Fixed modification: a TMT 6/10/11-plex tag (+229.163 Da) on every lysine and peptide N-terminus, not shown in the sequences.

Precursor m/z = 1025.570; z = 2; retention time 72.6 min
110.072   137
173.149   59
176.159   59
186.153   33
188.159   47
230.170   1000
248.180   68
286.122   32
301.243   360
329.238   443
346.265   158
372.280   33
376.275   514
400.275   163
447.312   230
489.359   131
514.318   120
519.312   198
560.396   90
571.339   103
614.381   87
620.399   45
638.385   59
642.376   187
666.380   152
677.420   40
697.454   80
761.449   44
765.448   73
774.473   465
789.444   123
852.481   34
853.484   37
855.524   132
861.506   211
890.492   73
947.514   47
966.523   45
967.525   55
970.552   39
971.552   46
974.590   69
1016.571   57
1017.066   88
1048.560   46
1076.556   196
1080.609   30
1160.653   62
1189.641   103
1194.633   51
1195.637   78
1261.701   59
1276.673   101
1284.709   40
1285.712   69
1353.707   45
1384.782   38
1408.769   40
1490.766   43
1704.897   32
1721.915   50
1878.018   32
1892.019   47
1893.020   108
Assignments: 376.275: y1 | 489.359: y2 | 620.399: y3 | 677.420: y4 | 774.473: y5 | 861.506: y6 | 974.590: y7 | 1160.653: y9 | 1261.701: y10 | 1408.769: y11 | 1721.915: y15 | 329.238: b1 | 400.275: b2 | 514.318: b3 | 571.339: b4 | 642.376: b5 | 789.444: b6 | 890.492: b7 | 947.514: b8 | 1076.556: b9 | 1189.641: b10 | 1276.673: b11 | 301.243: a1 | 372.280: a2 | 614.381: a5 | 761.449: a6 | 1048.560: a9 | 1016.571: p-H2O 2+ | 1017.066: p-NH3 2+ | 286.122: int(PGM) | 230.170: intact tag
Putative IDs:
  VANGAFTGEISPGMIK	99%
Modified residues: only the fixed ones
Theoretical neutral mass: 2049.1334 Da
Intensity explained: 68%
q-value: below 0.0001
Protein: Triosephosphate isomerase (TPI1, F6TZS9)
Position in protein: 107-122
Neutral mass: 2049.125 Da
Residues whose order the peaks leave open: none

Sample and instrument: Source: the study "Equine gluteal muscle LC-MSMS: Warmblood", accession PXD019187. The origin of the sample is Equus caballus. Sample details: strain: Warmblood; material: gluteus medius muscle; mixed groups: myofibrillar myopathy and control horses in one TMT10 set; extract: RIPA buffer protein extract, tryptic peptides. Enzyme used for proteolysis: trypsin. Spectra from Q Exactive HF.